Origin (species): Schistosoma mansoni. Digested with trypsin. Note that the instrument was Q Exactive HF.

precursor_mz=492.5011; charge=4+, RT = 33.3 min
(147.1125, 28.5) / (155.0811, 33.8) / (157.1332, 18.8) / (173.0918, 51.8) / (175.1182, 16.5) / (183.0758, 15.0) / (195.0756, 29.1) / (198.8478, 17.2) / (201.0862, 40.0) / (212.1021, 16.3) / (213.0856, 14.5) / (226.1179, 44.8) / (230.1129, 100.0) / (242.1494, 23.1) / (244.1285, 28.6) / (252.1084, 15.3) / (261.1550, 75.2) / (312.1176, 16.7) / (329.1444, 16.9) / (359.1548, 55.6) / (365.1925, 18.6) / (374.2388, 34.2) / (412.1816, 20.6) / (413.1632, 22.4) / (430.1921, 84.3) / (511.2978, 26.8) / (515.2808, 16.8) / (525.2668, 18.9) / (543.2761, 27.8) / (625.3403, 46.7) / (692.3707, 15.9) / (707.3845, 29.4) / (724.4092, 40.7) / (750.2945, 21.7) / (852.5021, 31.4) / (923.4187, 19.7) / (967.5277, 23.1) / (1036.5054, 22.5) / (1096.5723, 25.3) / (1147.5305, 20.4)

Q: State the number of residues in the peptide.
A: The peptide has 17 residues.

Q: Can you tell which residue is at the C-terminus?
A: That is lysine (K).

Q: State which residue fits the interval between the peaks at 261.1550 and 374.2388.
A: Delta = 113.0838; match: leucine or isoleucine (L/I) (residue mass 113.0841).

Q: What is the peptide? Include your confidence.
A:
1. TQEALQAEEDKVNHLNK, 0.99

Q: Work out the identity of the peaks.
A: 147.1125 [y1], 173.0918 [int. EA-CO], 183.0758 [int. EA-H2O], 201.0862 [int. EA], 212.1021 [b2-H2O], 213.0856 [b2-NH3], 230.1129 [b2], 242.1494 [int. LQ], 244.1285 [y2-NH3], 252.1084 [int. NH], 261.1550 [y2], 329.1444 [int. QEA], 359.1548 [b3], 365.1925 [int. NHL], 374.2388 [y3], 412.1816 [b4-H2O], 413.1632 [b4-NH3], 430.1921 [b4], 511.2978 [y4], 515.2808 [a5], 525.2668 [b5-H2O], 543.2761 [b5], 625.3403 [y5], 707.3845 [y6-NH3], 724.4092 [y6], 852.5021 [y7], 967.5277 [y8], 1096.5723 [y9]

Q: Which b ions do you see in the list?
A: b2, b3, b4 and b5.